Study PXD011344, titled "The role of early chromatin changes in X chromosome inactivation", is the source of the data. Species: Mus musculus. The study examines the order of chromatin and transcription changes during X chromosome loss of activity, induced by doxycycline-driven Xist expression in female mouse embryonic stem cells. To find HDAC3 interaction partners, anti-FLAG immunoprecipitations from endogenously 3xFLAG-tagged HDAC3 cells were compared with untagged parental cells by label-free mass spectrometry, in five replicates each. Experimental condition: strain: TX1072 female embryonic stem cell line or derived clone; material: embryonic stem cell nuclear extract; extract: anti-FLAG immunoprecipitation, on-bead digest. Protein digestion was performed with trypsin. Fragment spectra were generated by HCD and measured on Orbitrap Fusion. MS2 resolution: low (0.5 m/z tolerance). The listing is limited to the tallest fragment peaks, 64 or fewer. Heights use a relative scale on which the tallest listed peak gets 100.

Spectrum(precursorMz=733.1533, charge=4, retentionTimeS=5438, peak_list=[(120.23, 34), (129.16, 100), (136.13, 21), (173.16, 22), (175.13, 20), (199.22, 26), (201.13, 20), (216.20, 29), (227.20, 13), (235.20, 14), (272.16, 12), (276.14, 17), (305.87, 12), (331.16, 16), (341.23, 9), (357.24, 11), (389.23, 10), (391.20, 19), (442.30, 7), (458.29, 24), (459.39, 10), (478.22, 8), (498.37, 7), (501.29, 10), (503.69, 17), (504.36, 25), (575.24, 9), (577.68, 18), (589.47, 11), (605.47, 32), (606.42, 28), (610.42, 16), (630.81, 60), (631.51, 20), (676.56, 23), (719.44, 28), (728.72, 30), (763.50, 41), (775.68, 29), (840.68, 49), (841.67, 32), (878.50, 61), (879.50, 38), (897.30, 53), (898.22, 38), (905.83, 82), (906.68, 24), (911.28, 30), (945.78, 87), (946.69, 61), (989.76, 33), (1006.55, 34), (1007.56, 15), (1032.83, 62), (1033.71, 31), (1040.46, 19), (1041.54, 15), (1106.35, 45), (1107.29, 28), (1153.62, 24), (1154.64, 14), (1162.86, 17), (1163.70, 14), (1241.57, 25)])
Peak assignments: y1 +R (175.13), y4 +GLL (458.29), y5 +F (605.47), y6 +A (676.56), y7 +S (763.50), y8 +D (878.50), y9 +K (1006.55), y10 +F (1153.62), y15^2+ (840.68), y16^2+ +L (897.30), y17^2+ +P (945.78), y17^3+ (630.81), y19^2+ +SS (1032.83), y20^2+ +F (1106.35), y21^2+ +L (1162.86), y24^3+ +DFQ (905.83), b2 +SK (216.20), b3 +D (331.16), b4 +F (478.22), b6 +QL (719.44), b9 +FSS (1040.46), b2-17 (199.22), p-18^4+ (728.72), Imm-F (120.23), y8 iso1 (879.50), y9 iso1 (1007.56), b9 iso1 (1041.54), y10 iso1 (1154.64)
Call: SKDFQLFSSPLGKDLLFKDSAFGLLR
Estimated probability: 99%
Other contenders: -
Molecular formula: C137H213N33O38; Theoretical neutral mass: 2928.5749 Da; Mass error: +3.1 ppm; Explained intensity: 55%; Taxon: Mus musculus; Measured neutral mass: 2928.584 Da